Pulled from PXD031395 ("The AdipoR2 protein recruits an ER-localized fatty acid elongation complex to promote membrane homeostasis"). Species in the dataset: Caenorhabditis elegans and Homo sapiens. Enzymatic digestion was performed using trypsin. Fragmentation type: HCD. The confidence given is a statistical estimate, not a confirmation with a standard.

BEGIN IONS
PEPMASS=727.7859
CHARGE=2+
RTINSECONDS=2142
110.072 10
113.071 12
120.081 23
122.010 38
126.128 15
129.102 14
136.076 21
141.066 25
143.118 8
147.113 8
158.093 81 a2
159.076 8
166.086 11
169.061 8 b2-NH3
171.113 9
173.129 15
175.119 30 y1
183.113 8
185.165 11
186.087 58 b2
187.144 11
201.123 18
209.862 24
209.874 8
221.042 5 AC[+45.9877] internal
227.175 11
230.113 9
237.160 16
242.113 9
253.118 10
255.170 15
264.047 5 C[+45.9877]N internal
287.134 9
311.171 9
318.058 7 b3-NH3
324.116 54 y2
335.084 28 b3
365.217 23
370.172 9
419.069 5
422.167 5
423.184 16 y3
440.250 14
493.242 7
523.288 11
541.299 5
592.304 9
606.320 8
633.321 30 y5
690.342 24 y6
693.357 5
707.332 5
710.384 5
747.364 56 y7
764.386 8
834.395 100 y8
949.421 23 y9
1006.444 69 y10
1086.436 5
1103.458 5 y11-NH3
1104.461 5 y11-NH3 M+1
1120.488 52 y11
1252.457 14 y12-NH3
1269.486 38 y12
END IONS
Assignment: NAC[+45.9877]NGDSGGPLVC[+45.9877]R, probability 99%
Calculated mass: 1453.5571 Da | Error: +0.1 ppm | Share of listed intensity explained: 58% | Bond coverage: 11 of 13 | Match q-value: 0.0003 | Precursor neutral mass: 1453.557 Da | Residues whose order the peaks leave open: N1-A2, P10-L11